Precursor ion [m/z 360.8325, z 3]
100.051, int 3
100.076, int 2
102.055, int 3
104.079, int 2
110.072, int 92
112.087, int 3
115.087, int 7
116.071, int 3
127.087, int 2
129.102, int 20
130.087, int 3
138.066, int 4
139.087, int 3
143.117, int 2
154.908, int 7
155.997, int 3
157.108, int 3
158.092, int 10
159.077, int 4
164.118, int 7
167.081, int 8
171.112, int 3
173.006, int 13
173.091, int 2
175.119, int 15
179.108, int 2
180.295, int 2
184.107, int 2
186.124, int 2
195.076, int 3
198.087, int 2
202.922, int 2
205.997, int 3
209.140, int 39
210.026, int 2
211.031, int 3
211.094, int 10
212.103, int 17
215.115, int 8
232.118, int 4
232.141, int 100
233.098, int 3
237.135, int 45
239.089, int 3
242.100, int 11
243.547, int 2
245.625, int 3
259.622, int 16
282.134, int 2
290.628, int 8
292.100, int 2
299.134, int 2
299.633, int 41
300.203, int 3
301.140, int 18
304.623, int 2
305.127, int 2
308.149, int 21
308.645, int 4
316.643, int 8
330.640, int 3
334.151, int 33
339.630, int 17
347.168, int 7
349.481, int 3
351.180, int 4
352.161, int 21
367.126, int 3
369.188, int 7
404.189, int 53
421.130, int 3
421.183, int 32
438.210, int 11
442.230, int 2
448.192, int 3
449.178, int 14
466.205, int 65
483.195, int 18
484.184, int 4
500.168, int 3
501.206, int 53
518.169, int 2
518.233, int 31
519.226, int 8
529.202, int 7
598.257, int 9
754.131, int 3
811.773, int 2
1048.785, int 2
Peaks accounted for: 175.119: y1 +R; 232.141: y2 +G; 347.168: y3 +D; 404.189: y4 +G; 518.233: y5 +N; 259.622: y5(2+); 308.149: y6(2+) +P; 237.135: b2 +HV; 352.161: b3 +D; 466.205: b4 +N; 282.134: b5(2+) +P; 157.108: y1-H2O; 158.092: y1-NH3; 215.115: y2-NH3; 501.206: y5-NH3; 598.257: y6-NH3; 299.633: y6-NH3(2+); 334.151: b3-H2O; 448.192: b4-H2O; 449.178: b4-NH3; 330.640: b6-NH3(2+); 209.140: a2; 438.210: a4; 184.107: int NP-CO; 212.103: int NP; 110.072: imm(H); 112.087: imm(R-NH3)
Peptide: HVDNPNGDGR 0.99
Elemental formula: C42H65N17O17
Explained intensity: 68%
Order not shown by the fragments: H1-V2

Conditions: The analysed material came from Homo sapiens. Proteins were proteolysed with trypsin. Peptide fragmentation: HCD.